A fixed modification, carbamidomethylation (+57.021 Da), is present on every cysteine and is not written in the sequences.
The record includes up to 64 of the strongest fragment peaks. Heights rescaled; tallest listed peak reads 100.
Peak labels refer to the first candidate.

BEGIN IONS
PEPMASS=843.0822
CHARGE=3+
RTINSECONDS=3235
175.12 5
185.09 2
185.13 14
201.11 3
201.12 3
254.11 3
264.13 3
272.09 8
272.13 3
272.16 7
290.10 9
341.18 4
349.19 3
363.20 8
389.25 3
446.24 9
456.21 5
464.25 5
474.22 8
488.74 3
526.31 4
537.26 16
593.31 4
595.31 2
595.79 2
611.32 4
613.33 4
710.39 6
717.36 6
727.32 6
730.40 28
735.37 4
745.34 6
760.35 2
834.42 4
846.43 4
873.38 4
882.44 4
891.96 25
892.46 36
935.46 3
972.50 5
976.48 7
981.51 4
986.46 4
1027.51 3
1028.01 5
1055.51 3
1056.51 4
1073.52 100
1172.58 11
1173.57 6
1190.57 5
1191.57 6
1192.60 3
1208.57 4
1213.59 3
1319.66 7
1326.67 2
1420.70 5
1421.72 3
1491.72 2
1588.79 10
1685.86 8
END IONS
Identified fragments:
mz,ion
175.12,y1
389.25,y3
526.31,y4
730.40,y6
976.48,y8
488.74,y8^2
1073.52,y9
537.26,y9^2
1172.58,y10
1319.66,y11
1420.70,y12
1491.72,y13
1588.79,y14
1685.86,y15
891.96,y16^2
935.46,y17^2
1027.51,y19^2
185.13,b2
272.16,b3
474.22,b5
745.34,b8
1208.57,b13
1055.51,y9-18
1056.51,y9-17
834.42,y15-18^2
341.18,b4-18
456.21,b5-18
727.32,b8-18
1190.57,b13-18
185.09,int(PS)
201.12,int(LS)
272.09,int(SSD-18)
290.10,int(SSD)
363.20,int(PPPA)
464.25,int(PPPAT)
611.32,int(PPPATF)
613.33,int(PPATFV)
892.46,y16^2 M+1
1028.01,y19^2 M+1
1191.57,b13-18 M+1
Top candidate: ALSSDPSSPPPATFVPMDGFHLTR, probability 0.99
Monoisotopic mass: 2526.2213 Da; Error: +1.4 ppm; Matched intensity: 81%; Cleavages seen: 17 of 23; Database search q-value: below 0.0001; Order taken from the database: A1-L2, S4-D5, P6-S7, M17-D18, G19-F20, L22-T23

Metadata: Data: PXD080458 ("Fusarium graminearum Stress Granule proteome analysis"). This sample is of Fusarium graminearum origin. Sample conditions: extract: stress granule-enriched fraction. Protease used: trypsin. The peptides were measured on Q Exactive.